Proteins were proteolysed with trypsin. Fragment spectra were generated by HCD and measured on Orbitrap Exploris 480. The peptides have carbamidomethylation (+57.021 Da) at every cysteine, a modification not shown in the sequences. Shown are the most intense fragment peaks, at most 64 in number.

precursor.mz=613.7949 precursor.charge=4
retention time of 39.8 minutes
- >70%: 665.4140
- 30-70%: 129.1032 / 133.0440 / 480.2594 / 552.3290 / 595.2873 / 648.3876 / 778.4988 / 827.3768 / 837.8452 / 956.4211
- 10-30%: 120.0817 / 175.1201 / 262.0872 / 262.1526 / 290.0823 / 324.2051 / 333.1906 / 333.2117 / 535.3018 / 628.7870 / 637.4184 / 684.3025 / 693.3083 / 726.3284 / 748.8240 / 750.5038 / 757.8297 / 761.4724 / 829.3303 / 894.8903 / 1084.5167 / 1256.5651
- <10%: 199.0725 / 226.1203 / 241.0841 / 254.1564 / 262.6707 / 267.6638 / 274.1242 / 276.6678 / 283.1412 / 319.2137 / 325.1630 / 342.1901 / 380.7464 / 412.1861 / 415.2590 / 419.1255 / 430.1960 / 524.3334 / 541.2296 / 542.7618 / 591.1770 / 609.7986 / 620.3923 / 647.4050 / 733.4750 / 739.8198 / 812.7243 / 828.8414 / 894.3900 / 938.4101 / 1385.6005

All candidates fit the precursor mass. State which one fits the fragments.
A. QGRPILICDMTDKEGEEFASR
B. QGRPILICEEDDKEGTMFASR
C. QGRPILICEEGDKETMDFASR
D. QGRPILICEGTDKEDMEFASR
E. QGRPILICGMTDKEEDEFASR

Choice C (QGRPILICEEGDKETMDFASR).

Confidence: secure
Peaks accounted for:
mz,ion
665.4140,b6
837.8452,y14++
827.3768,y7
480.2594,y4
595.2873,y5
778.4988,b7
956.4211,y8
133.0440,C(cam) immonium
552.3290,b5
648.3876,b6-NH3
726.3284,y6
637.4184,a6
748.8240,y13-H2O++
757.8297,y13++
535.3018,b5-NH3
333.1906,y3
290.0823,internal CE
761.4724,b7-NH3
829.3303,y14-NH3++
750.5038,a7
120.0817,F immonium
684.3025,y12-H2O++
628.7870,y11++
693.3083,y12++
262.0872,internal CE-CO
1256.5651,y11
175.1201,y1
1084.5167,y9
894.8903,y15++ iso1
333.2117,b6++
324.2051,b6-H2O++
262.1526,y2
419.1255,internal CEE
542.7618,y9++
276.6678,b5++
524.3334,a5
342.1901,b3
938.4101,y8-H2O
828.8414,y14-H2O++
380.7464,b7-H2O++
325.1630,b3-NH3
1385.6005,y12
894.3900,y15++
267.6638,b5-H2O++
430.1960,internal EGDK
274.1242,internal IC
647.4050,b6-H2O